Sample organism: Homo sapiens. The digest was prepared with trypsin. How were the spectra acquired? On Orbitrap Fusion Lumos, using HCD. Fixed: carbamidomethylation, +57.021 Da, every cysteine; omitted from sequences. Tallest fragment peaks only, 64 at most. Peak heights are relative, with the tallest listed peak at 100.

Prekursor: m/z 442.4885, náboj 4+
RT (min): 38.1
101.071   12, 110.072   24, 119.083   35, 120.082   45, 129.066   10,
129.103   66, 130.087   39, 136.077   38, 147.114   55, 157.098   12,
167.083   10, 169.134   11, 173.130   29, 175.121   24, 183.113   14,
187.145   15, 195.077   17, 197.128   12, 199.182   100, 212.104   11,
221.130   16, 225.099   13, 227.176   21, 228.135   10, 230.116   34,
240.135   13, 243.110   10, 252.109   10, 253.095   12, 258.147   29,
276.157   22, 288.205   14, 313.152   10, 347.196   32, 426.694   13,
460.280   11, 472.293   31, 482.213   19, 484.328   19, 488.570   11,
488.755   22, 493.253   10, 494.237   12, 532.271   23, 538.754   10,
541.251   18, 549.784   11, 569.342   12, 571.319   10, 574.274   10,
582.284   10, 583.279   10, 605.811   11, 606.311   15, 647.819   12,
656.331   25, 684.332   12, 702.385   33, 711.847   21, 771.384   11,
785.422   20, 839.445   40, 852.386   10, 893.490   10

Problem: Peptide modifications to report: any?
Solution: Yes, deamidation on Q14.

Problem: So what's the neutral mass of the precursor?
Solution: A neutral mass of 1765.925 Da follows from (m/z − 1.00728) × 4.

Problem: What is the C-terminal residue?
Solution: That is lysine (K).

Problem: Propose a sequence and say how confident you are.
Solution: LITQTFSHHNQLAQ[+0.9840]K (prob. 99%)

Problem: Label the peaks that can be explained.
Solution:
  199.182 a2
  129.103 y1-H2O
  147.114 y1
  120.082 Imm-F
  839.445 y7
  130.087 y1-NH3
  230.116 int. TQ
  702.385 y6
  347.196 y3
  258.147 y2-H2O
  656.331 y11++
  110.072 Imm-H
  532.271 y9++
  276.157 y2
  488.755 y8++
  711.847 y12-NH3++
  227.176 b2
  606.311 y10++ iso1
  225.099 int. SH
  101.071 Imm-Q
  647.819 y11-NH3++
  460.280 y4
  605.811 y10++
  212.104 int. TQ-H2O
  493.253 int. HNQL
  571.319 y5-NH3
  252.109 int. HN
  243.110 int. NQ

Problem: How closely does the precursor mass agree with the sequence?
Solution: Using the theoretical m/z of 442.4851, one obtains an error of +7.8 ppm.